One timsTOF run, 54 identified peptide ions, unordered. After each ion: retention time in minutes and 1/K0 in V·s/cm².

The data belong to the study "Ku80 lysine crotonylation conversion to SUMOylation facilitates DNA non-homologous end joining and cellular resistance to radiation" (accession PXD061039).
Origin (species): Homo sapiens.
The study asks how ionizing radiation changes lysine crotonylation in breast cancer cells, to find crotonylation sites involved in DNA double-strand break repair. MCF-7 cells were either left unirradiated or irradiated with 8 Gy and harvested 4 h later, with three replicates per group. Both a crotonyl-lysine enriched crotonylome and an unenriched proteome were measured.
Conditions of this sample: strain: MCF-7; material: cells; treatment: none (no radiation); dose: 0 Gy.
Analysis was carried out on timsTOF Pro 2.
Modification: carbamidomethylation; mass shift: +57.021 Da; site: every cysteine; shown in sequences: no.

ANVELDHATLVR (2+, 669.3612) RT 20.2 min; 1/K0 = 0.996
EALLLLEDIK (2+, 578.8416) RT 64.2 min; 1/K0 = 0.937
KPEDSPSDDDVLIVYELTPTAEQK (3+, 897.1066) RT 60.9 min; 1/K0 = 0.967
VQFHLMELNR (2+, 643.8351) RT 35.8 min; 1/K0 = 0.965
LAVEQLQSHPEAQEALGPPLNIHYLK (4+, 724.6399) RT 53.1 min; 1/K0 = 1.015
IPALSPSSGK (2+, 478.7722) RT 19.2 min; 1/K0 = 0.835
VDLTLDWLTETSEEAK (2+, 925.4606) RT 76.3 min; 1/K0 = 1.171
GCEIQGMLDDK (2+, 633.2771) RT 26.1 min; 1/K0 = 0.947
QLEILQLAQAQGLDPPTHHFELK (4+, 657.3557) RT 66.3 min; 1/K0 = 0.917
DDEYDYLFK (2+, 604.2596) RT 48.9 min; 1/K0 = 0.919
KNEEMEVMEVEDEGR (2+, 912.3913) RT 24.2 min; 1/K0 = 1.074
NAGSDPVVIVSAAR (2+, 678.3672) RT 58.3 min; 1/K0 = 0.948
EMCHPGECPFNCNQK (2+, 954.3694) RT 10.7 min; 1/K0 = 1.103
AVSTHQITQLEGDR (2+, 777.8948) RT 15.2 min; 1/K0 = 1.045
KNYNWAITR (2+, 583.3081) RT 12.9 min; 1/K0 = 0.907
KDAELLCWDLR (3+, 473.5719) RT 44.8 min; 1/K0 = 0.774
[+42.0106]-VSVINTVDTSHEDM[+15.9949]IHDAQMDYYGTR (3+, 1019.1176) RT 54.3 min; 1/K0 = 1.095
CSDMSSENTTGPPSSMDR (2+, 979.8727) RT 12.1 min; 1/K0 = 1.119
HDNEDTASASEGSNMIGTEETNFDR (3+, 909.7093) RT 30.2 min; 1/K0 = 0.969
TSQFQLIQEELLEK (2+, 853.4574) RT 64.9 min; 1/K0 = 1.102
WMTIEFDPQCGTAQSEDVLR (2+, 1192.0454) RT 67.2 min; 1/K0 = 1.260
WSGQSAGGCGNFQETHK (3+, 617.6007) RT 7.7 min; 1/K0 = 0.885
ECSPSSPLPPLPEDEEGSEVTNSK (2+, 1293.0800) RT 43.4 min; 1/K0 = 1.302
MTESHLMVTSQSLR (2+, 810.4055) RT 21.5 min; 1/K0 = 1.071
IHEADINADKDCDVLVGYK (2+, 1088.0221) RT 27.1 min; 1/K0 = 1.229
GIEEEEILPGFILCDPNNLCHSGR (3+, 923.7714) RT 72.9 min; 1/K0 = 0.985
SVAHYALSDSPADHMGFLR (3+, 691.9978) RT 40.4 min; 1/K0 = 0.928
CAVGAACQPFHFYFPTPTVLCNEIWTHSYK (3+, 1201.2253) RT 78.9 min; 1/K0 = 1.174
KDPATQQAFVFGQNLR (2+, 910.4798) RT 35.5 min; 1/K0 = 1.118
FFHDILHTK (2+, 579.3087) RT 20.0 min; 1/K0 = 0.926
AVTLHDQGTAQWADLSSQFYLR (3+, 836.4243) RT 62.7 min; 1/K0 = 0.953
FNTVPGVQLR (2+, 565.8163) RT 32.3 min; 1/K0 = 0.888
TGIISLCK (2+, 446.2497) RT 23.2 min; 1/K0 = 0.796
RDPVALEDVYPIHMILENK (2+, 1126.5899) RT 64.9 min; 1/K0 = 1.268
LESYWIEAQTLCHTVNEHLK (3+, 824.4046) RT 57.1 min; 1/K0 = 1.041
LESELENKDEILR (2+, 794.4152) RT 24.7 min; 1/K0 = 1.058
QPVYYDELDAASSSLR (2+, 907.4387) RT 49.4 min; 1/K0 = 1.122
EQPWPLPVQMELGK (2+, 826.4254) RT 68.8 min; 1/K0 = 1.074
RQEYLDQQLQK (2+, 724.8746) RT 9.8 min; 1/K0 = 1.002
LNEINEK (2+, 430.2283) RT 1.8 min; 1/K0 = 0.786
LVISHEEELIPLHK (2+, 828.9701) RT 35.5 min; 1/K0 = 1.135
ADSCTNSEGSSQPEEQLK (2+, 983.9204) RT 8.3 min; 1/K0 = 1.131
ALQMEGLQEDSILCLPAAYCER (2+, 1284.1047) RT 74.7 min; 1/K0 = 1.343
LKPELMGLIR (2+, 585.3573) RT 40.6 min; 1/K0 = 0.926
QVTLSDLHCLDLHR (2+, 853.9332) RT 36.2 min; 1/K0 = 1.121
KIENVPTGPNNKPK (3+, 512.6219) RT 5.5 min; 1/K0 = 0.837
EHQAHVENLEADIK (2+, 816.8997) RT 11.7 min; 1/K0 = 1.104
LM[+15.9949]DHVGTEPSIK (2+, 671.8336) RT 10.0 min; 1/K0 = 0.963
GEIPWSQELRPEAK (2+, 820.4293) RT 33.4 min; 1/K0 = 1.080
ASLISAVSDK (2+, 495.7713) RT 22.3 min; 1/K0 = 0.847
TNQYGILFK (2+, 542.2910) RT 34.7 min; 1/K0 = 0.891
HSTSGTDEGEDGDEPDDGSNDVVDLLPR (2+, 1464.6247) RT 47.0 min; 1/K0 = 1.317
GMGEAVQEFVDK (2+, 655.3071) RT 38.5 min; 1/K0 = 0.953
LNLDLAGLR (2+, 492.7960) RT 48.8 min; 1/K0 = 0.840